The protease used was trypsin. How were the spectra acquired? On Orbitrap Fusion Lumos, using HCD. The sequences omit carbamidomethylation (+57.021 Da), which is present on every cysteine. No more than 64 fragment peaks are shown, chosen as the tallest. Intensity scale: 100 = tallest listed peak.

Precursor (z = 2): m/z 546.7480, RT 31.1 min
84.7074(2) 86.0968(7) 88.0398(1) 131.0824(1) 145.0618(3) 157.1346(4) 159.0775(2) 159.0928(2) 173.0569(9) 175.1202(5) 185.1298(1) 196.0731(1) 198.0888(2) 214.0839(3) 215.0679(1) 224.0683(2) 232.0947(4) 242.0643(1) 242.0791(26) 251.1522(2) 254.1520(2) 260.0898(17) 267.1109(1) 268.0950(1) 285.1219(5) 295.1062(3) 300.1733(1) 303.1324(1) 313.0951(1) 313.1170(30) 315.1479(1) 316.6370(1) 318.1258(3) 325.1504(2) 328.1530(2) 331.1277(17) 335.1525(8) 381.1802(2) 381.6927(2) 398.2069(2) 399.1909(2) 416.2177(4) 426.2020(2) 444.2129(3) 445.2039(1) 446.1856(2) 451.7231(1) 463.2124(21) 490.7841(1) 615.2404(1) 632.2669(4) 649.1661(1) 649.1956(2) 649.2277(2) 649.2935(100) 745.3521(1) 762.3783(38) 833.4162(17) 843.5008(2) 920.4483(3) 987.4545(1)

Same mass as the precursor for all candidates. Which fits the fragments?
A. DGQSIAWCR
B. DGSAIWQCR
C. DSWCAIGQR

Candidate B. Looking at matched b and y ions, we get 4 for A, 13 for B and 1 for C.

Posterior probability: 99%
Ion assignments: 175.12 y1; 335.15 y2; 463.21 y3; 649.29 y4; 325.15 y4++; 762.38 y5; 381.69 y5++; 833.42 y6; 920.45 y7; 173.06 b2; 260.09 b3; 331.13 b4; 444.21 b5; 318.13 y2-NH3; 445.20 y3-H2O; 446.19 y3-NH3; 632.27 y4-NH3; 316.64 y4-NH3++; 745.35 y5-NH3; 451.72 y7-H2O++; 242.08 b3-H2O; 313.12 b4-H2O; 426.20 b5-H2O; 88.04 a1; 145.06 a2; 232.09 a3; 303.13 a4; 416.22 a5; 131.08 int. SA-CO; 157.13 int. AI-CO; 159.08 int. SA; 185.13 int. AI; 300.17 int. IW; 315.15 int. WQ; 86.10 L/I immonium; 159.09 W immonium